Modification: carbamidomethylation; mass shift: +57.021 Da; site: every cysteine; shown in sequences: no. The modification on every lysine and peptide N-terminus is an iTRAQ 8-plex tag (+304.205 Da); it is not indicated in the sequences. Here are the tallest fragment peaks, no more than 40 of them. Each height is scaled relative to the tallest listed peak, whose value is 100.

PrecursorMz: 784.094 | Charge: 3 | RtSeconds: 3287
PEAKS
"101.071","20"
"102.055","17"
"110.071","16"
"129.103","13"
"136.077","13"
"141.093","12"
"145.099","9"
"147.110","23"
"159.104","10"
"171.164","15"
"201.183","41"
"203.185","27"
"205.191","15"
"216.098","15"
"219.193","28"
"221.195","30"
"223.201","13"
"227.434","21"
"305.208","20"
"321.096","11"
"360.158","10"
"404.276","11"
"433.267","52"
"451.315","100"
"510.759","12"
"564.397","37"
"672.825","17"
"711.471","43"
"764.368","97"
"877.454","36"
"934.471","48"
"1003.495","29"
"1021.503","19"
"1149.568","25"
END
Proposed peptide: QSEDLGSQFTEIFIK (secure)
Mods: only the fixed ones | Cleavages seen: 9 of 14 | Neutral mass: 2349.260 Da | Residues the ladder does not order: S2-D4, F9-I12
Labelled peaks: Imm-Q = 101.071; Imm-E = 102.055; int(SQ) = 216.098; whole tag = 305.208; b1 = 433.267; y1 = 451.315; y2 = 564.397; y3 = 711.471; b4 = 764.368; b5 = 877.454; b6 = 934.471; b7-H2O = 1003.495; b7 = 1021.503; b8 = 1149.568

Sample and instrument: Biological source: Capra hircus. Experimental condition: strain: Anhui white goat; material: ovary; itraq mix: prepubertal and pubertal ovaries. The digesting enzyme was trypsin. Data acquired on Q Exactive HF.